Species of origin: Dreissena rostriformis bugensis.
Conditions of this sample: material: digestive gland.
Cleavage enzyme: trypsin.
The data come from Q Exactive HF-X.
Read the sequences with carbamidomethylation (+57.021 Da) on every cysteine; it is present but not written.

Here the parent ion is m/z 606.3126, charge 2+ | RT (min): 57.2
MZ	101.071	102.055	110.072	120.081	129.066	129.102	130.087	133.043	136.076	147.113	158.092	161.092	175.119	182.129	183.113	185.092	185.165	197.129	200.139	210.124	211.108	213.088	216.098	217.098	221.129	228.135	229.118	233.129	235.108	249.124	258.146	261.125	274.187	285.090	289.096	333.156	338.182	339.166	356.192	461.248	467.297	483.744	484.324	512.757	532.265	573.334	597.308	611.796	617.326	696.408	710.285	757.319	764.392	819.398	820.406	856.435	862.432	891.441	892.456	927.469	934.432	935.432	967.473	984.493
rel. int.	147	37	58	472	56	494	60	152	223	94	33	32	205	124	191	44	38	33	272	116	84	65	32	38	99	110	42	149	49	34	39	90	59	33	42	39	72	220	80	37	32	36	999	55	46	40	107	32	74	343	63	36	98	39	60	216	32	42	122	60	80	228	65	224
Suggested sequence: QVQCPDPIVR [confident]
Mods: only the fixed ones | Mass error: -1.8 ppm | Bonds covered: 6 of 9 | From protein: MD-2-related lipid-recognition domain-containing protein (DPMN_108050, A0A9D4K851) | Protein positions: 143-152
Peak assignments: 101.071 is a1, 133.043 is C(cam) immonium, 158.092 is y1-17, 175.119 is y1, 185.092 is int(PD-28), 200.139 is a2, 210.124 is b2-18, 211.108 is b2-17, 213.088 is int(PD), 228.135 is b2, 274.187 is y2, 289.096 is int(QC), 338.182 is b3-18, 339.166 is b3-17, 356.192 is b3, 467.297 is y4-17, 483.744 is y8-18^2, 484.324 is y4, 597.308 is precursor-18^2, 696.408 is y6, 710.285 is b6-18, 856.435 is y7, 967.473 is y8-17, 984.493 is y8